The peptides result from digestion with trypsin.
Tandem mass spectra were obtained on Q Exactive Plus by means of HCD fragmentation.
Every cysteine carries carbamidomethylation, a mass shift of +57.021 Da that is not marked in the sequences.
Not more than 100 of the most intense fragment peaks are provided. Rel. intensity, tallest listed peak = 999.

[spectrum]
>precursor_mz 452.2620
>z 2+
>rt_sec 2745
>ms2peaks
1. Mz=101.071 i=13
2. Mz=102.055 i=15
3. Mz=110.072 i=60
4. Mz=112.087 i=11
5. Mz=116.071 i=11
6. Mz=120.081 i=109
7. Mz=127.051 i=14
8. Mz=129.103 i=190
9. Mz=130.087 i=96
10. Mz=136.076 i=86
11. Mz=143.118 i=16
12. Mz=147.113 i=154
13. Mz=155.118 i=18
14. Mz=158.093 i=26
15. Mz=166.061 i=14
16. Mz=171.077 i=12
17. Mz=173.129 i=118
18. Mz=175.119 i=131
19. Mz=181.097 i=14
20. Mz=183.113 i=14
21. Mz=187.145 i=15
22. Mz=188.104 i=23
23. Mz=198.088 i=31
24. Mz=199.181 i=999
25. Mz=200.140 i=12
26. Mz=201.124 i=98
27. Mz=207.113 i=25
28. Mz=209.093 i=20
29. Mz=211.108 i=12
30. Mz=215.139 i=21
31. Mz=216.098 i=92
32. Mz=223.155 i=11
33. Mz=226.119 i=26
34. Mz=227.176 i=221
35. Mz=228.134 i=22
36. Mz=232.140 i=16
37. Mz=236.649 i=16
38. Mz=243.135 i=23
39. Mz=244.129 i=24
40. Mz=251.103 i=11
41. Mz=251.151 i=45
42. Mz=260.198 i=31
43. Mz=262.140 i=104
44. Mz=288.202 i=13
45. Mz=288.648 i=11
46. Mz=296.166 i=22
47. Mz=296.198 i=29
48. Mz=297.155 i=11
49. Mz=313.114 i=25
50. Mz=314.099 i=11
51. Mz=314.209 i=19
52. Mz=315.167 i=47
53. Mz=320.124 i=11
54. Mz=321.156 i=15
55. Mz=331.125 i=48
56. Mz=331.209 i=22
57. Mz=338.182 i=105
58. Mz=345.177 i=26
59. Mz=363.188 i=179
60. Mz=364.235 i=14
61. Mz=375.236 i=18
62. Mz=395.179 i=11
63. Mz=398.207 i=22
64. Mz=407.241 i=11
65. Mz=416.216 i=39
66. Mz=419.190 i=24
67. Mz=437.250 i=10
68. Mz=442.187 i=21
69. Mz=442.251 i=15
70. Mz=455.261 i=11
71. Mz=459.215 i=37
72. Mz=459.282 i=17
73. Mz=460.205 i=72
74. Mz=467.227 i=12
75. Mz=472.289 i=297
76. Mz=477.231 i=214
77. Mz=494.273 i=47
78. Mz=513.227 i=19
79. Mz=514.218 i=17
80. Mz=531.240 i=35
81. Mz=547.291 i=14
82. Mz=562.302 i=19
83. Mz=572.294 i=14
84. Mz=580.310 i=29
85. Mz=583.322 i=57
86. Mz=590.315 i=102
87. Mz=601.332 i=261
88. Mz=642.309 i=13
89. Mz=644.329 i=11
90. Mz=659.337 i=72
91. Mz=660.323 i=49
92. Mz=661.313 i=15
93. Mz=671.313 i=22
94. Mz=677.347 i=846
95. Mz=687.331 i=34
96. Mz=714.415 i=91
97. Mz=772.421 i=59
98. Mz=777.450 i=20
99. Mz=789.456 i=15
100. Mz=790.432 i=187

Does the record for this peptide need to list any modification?
No modifications to list.

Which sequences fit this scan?
LLSLNTDK [confident]

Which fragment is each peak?
129.103 (y1-H2O), 130.087 (y1-NH3), 147.113 (y1), 173.129 (int(LS-CO)), 183.113 (int(LS-H2O)), 188.104 (int(NT-CO)), 198.088 (int(NT-H2O)), 199.181 (a2), 200.140 (int(LN-CO)), 201.124 (int(LS)), 216.098 (int(NT)), 227.176 (b2), 228.134 (int(LN)), 244.129 (y2-H2O), 262.140 (y2), 296.198 (b3-H2O), 297.155 (int(SLN-H2O)), 313.114 (int(NTD-H2O)), 314.209 (b3), 315.167 (int(SLN)), 331.125 (int(NTD)), 345.177 (y3-H2O), 363.188 (y3), 416.216 (int(SLNT)), 459.215 (y4-H2O), 460.205 (y4-NH3), 477.231 (y4), 590.315 (y5), 659.337 (y6-H2O), 660.323 (y6-NH3), 677.347 (y6), 772.421 (y7-H2O), 790.432 (y7)

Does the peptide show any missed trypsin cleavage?
Missed sites: 0.

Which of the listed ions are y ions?
y1, y2, y3, y4, y5, y6 and y7.

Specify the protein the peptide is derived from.
Coiled-coil domain-containing protein 186 (CCDC186, Q7Z3E2), residues 44 to 51.

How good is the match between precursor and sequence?
+2.4 ppm, based on a calculated m/z of 452.2609.